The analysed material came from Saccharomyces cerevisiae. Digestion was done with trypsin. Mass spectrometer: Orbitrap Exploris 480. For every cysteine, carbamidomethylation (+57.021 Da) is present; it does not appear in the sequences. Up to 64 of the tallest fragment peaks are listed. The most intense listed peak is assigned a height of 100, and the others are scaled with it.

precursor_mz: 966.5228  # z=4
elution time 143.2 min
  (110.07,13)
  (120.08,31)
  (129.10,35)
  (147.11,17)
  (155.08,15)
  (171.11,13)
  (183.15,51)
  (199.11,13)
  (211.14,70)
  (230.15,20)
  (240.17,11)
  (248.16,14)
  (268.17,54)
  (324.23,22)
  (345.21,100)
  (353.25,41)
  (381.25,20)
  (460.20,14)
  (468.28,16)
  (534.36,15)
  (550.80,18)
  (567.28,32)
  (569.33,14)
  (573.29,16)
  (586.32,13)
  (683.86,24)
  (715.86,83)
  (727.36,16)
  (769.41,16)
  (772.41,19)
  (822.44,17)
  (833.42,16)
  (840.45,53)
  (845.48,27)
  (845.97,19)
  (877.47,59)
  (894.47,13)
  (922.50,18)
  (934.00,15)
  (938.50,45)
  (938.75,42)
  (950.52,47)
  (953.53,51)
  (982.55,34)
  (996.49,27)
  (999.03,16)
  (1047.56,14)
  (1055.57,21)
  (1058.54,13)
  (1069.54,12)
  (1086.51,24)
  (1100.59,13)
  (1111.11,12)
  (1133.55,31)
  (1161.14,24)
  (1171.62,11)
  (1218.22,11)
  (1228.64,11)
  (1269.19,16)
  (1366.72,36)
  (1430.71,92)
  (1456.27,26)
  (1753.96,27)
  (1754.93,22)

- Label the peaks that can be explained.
  - 147.11: y1 +K
- 248.16: y2 +T
- 345.21: y3 +P
- 833.42: y8
- 996.49: y9 +Y
- 1133.55: y10 +H
- 567.28: y10^2
- 1430.71: y13 +PTV
- 715.86: y13^2
- 772.41: y14^2 +I
- 1753.96: y16 +PI
- 877.47: y16^2
- 934.00: y17^2 +I
- 982.55: y18^2 +P
- 1111.11: y20^2 +KE
- 211.14: b2 +LP
- 268.17: b3 +G
- 381.25: b4 +I
- 468.28: b5 +S
- 769.41: b8 +ETA
- 840.45: b9 +A
- 953.53: b10 +I
- 1100.59: b11 +F
- 1171.62: b12 +A
- 1228.64: b13 +G
- 950.52: b19^2
- 999.03: b20^2 +P
- 1055.57: b21^2 +I
- 129.10: y1-18
- 230.15: y2-18
- 1069.54: y10-64
- 1366.72: y13-64
- 683.86: y13-64^2
- 822.44: b9-18
- 183.15: a2
- 240.17: a3
- 353.25: a4
- 155.08: internal PG
- 171.11: internal GI
- 199.11: internal PT
- 324.23: internal IPI
- 534.36: internal PIPII
- 110.07: immonium H
- 120.08: immonium F

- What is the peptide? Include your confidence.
  LPGISETAAIFAGVDVTKEPIPIIPTVHYNM[Oxidation]GGIPTK - very high